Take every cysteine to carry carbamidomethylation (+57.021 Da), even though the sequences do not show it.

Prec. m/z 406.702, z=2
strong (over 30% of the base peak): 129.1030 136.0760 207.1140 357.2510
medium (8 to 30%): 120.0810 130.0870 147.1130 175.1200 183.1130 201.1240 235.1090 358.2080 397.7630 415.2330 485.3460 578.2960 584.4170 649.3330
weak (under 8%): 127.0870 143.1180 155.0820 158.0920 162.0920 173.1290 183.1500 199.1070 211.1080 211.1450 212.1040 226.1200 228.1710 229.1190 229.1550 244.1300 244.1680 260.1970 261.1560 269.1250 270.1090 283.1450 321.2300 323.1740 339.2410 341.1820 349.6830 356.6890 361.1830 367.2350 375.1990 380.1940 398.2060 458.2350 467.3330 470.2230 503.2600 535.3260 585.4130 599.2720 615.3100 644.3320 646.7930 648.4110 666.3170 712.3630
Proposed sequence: YAYGPNK, probability 0.99
PTMs: none | Formula: C38H53N9O11 | Monoisotopic mass: 811.3865 Da | Intensity explained: 57% | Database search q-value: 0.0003 | Order not shown by the fragments: none
Annotation: int GP-28 127.0870; y1-18 129.1030; y1-17 130.0870; imm(Y) 136.0760; y1 147.1130; int GP 155.0820; a2 207.1140; int PN 212.1040; b2 235.1090; y2-17 244.1300; y2 261.1560; int GPN 269.1250; y3-17 341.1820; y3 358.2080; y4-17 398.2060; y4 415.2330; y5 578.2960; y6 649.3330

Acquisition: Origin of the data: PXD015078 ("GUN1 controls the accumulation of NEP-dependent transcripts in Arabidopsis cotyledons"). The specimen is from Arabidopsis thaliana. Conditions of this sample: strain: Col-0; genotype: wild type; material: seedlings (cotyledons); treatment: none (no lincomycin); time: 6 days after sowing; extract: soluble protein fraction. Enzymatic digestion was performed using trypsin. The spectra were recorded on Q Exactive.